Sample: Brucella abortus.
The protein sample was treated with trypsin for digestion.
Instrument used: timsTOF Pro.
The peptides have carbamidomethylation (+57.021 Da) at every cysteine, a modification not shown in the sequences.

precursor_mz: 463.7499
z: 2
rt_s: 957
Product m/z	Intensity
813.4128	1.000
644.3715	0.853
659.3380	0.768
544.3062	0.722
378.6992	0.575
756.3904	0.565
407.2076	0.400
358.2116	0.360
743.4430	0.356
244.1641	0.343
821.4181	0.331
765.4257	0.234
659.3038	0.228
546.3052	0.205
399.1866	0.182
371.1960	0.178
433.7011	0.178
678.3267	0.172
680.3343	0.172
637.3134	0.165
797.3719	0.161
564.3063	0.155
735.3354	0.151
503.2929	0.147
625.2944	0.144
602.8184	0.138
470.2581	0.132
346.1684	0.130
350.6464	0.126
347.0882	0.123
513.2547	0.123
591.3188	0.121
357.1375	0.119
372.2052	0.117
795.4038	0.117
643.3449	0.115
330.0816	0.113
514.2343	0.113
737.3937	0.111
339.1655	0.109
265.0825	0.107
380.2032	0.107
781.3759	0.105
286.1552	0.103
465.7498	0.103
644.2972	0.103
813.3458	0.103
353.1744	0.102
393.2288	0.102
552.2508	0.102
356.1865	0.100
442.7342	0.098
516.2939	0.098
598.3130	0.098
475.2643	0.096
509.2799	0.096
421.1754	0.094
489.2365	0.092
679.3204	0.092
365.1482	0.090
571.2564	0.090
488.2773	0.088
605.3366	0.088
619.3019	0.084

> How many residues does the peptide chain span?
Residues: 9.

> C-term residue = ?
Lysine, written K.

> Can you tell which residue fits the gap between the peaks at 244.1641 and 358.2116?
The peaks are 114.0475 apart, matching asparagine (N) with residue mass 114.0429.

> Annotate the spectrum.
m/z 244.1641: y2+
m/z 358.2116: y3+
m/z 378.6992: y7++
m/z 399.1866: int(PDSV)
m/z 407.2076: y8++
m/z 544.3062: y5+
m/z 659.3380: y6+
m/z 756.3904: y7+
m/z 795.4038: y8-H2O+
m/z 813.4128: y8+

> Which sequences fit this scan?
LGPDSVNPK
Chance of being right: 99%
Other candidates: nothing close

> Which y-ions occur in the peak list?
y2, y3, y5, y6, y7 and y8.

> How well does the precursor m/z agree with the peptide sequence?
Calc. m/z 463.7507, error -1.8 ppm.